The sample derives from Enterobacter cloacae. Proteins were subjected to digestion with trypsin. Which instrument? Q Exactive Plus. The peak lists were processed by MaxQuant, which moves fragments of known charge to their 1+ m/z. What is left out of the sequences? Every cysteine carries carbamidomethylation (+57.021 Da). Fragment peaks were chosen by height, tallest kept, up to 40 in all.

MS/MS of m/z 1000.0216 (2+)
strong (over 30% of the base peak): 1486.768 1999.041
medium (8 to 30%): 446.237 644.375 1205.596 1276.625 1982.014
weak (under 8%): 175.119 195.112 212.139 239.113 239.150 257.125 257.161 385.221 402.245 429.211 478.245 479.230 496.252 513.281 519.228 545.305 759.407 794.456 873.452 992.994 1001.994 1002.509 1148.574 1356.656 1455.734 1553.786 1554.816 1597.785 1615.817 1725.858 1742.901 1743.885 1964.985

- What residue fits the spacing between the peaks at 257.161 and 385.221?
  Peak-to-peak difference 128.060; matches glutamine (Q), residue mass 128.059.

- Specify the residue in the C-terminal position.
  R, that is, arginine.

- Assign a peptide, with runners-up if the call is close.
  KQQQPLAGFQNDVVPSSR (prob. 0.99)

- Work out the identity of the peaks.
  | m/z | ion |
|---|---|
| 175.119 | y1 |
| 239.150 | b2-H2O |
| 257.125 | int(QQ) |
| 257.161 | b2 |
| 385.221 | b3 |
| 429.211 | y4-NH3 |
| 446.237 | y4 |
| 496.252 | b4-NH3 |
| 513.281 | b4 |
| 545.305 | y5 |
| 644.375 | y6 |
| 759.407 | y7 |
| 794.456 | b7 |
| 873.452 | y8 |
| 1148.574 | y10 |
| 1205.596 | y11 |
| 1276.625 | y12 |
| 1486.768 | y14 |
| 1597.785 | y15-NH3 |
| 1725.858 | y16-NH3 |
| 1742.901 | y16 |
| 1999.041 | parent |

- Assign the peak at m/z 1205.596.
  Ion: y11. m/z: 1205.596. Corresponds to the last 11 residues (GFQNDVVPSSR), charge 1+.

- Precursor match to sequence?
  The error is +0.2 ppm relative to the theoretical m/z of 1000.0214.

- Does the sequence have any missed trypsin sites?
  After K1; 1 in total.

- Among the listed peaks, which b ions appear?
  b2, b3, b4 and b7.